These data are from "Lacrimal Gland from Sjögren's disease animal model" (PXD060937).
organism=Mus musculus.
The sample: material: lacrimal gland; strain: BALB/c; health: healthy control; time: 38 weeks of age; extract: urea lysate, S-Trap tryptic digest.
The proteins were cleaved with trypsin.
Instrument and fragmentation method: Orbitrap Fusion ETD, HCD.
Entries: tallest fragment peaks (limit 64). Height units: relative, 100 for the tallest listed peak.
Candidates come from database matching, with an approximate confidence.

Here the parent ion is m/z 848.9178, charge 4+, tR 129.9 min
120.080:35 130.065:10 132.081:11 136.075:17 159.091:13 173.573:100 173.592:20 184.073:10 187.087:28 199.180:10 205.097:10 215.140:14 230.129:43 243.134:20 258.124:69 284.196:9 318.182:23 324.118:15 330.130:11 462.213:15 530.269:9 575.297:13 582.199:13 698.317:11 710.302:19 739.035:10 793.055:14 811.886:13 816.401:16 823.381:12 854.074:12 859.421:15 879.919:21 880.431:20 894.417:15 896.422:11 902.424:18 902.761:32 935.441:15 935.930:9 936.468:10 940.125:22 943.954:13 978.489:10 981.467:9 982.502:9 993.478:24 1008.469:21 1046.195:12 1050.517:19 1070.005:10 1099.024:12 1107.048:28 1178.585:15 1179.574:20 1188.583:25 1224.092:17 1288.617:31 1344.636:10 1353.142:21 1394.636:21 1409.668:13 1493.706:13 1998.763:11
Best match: AWFGLLEEAYNLVQHQVSEGLNALKEEC[+45.9877]R, 99%
Elemental formula: C150H230N40O46S2
Intensity explained: 67%
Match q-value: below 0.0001
Taxon: Mus musculus
Observed mass: 3391.642 Da
Order not shown by the fragments: A1-W2, F3-G4, N11-L12, H15-Q16, S18-E19, G20-L21, C28-R29
What each peak is:
- b2, 258.124
- a2, 230.129
- imm. F, 120.080
- y23^3+i, 902.761
- y22^2, 1288.617
- y19^2, 1107.048
- y20^2, 1188.583
- y17^2, 993.478
- internal-FGL, 318.182
- y24^3, 940.125
- y8, 1008.469
- y23^2, 1353.142
- y12, 1394.636
- y15^2, 879.919
- internal-LE, 243.134
- y20-H2O^2, 1179.574
- y5, 710.302
- y23^3, 902.424
- y21^2, 1224.092
- imm. Y, 136.075
- y21^3, 816.401
- y22^3, 859.421
- y2, 324.118
- y10, 1178.585
- y16-NH3^2, 935.441
- b4, 462.213
- y7, 894.417
- internal-LE-CO, 215.140
- b5, 575.297
- y13, 1493.706
- y24^2, 1409.668
- imm. W, 159.091
- y16^2, 943.954
- y4, 582.199
- y6, 823.381
- b19-H2O^2, 1099.024
- internal-EEA, 330.130
- y23-NH3^2, 1344.636
- internal-FG, 205.097
- internal-GLL, 284.196